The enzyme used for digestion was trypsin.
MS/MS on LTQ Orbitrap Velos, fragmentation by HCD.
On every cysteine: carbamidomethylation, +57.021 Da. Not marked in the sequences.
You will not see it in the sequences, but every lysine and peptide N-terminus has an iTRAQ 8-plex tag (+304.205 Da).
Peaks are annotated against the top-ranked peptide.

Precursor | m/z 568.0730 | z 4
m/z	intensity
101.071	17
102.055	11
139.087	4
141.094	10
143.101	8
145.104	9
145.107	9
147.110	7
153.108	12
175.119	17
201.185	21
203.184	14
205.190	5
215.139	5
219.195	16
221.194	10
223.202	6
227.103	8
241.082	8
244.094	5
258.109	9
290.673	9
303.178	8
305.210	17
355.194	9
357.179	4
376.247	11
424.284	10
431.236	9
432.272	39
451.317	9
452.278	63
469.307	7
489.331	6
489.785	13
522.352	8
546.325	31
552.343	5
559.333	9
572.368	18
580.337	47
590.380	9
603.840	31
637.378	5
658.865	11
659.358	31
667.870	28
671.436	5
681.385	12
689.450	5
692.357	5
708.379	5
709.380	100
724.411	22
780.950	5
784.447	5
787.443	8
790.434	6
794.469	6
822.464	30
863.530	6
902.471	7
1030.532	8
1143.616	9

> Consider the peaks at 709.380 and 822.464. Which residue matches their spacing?
The residue mass of leucine or isoleucine (L/I) is 113.084, which matches the gap of 113.084.

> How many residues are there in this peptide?
Residues: 13.

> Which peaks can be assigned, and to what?
y1 175.119
y2 303.178
y3 431.236
y4 863.530
y4++ 432.272
y5++ 489.785
y6++ 546.325
y7++ 603.840
y8++ 667.870
y9++ 724.411
y10++ 780.950
b1 452.278
b2 580.337
b3 709.380
b4 822.464
y8-H2O++ 658.865
y8-NH3++ 659.358
b3-NH3 692.357
a1 424.284
a2 552.343
a3 681.385
a4 794.469
int. QD 244.094
int. QE 258.109
int. LQD 357.179
imm(Q) 101.071
imm(E) 102.055
intact tag 305.210

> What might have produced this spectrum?
1. FQELLQDLDKQQR: confident
Likely interfering peptide: ALTVPELTQQVFDAK, charge 4, m/z 567.83; its peaks: y1 451.317, b2 489.331, y2 522.352, b3 590.380, y3 637.378, b4 689.450, y4 784.447